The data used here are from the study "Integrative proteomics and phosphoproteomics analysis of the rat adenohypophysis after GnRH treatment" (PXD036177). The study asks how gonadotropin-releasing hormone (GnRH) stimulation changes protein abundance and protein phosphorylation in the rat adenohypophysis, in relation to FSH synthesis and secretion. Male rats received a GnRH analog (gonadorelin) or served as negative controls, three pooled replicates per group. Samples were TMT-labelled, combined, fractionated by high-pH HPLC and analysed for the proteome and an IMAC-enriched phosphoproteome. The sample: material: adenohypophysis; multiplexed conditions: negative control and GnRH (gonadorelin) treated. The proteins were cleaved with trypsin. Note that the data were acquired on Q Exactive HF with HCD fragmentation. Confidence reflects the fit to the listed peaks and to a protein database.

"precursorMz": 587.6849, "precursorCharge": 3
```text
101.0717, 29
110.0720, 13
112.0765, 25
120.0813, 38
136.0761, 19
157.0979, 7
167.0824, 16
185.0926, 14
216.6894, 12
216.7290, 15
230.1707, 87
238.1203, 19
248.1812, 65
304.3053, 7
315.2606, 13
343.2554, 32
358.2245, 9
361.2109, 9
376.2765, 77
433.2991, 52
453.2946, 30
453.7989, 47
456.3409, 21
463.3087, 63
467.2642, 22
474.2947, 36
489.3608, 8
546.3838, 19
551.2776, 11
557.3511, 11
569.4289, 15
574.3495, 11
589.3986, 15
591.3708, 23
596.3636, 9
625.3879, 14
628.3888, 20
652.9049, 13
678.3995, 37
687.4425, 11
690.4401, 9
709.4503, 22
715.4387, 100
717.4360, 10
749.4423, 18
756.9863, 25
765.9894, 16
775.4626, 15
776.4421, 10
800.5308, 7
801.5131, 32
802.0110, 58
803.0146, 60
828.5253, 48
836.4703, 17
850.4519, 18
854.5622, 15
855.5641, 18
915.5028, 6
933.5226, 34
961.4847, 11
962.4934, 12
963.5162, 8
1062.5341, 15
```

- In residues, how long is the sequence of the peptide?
  The peptide has 12 residues.

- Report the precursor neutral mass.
  In daltons, 1760.033, from (m/z − 1.00728) × 3.

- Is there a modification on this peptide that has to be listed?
  Yes. Modification(s): a TMT 6/10/11-plex tag on the N-terminus and a TMT 6/10/11-plex tag on K12.

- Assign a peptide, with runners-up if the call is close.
    (+229.16)-MLIQLPSASQSK(+229.16) (almost certain)

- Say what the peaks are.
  {"715.4387": "b4", "230.1707": "cleaved tag", "376.2765": "y1", "463.3087": "y2", "828.5253": "b5", "678.3995": "y4", "474.2947": "b2", "933.5226": "y7", "101.0717": "immonium Q", "591.3708": "y3", "467.2642": "y7++", "749.4423": "y5", "836.4703": "y6", "687.4425": "a4", "361.2109": "b1", "800.5308": "a5", "915.5028": "y7-H2O"}